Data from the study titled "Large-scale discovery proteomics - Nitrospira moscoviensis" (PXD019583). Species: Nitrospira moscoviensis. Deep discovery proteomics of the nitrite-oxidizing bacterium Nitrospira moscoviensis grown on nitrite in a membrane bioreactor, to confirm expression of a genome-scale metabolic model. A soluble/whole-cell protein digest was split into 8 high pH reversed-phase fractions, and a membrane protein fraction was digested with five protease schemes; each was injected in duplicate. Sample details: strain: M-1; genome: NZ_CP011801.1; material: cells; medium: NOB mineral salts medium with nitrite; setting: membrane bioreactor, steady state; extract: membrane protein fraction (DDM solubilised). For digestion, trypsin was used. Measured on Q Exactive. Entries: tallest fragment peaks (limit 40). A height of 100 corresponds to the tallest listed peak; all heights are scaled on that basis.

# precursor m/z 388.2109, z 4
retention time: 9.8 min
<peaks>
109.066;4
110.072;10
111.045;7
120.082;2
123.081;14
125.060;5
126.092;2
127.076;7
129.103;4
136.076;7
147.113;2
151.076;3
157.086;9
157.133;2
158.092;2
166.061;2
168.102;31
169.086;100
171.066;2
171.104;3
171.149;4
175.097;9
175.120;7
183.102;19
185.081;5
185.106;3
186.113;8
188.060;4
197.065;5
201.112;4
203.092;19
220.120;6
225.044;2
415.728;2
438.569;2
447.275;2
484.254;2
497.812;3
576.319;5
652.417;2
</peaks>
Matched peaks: 110.072 is Imm-H; 158.092 is y1-NH3; 175.120 is y1; 415.728 is y7²⁺; 438.569 is y11³⁺; 484.254 is y12³⁺
Likeliest peptide: VHTRPEDRAEALR
Confidence: fairly confident, 90%
Modifications: none; Elemental formula: C64H108N24O21; Monoisotopic mass: 1548.8121 Da; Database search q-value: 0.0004; Organism: Nitrospira moscoviensis; Residues whose order the peaks leave open: T3-E6, D7-L12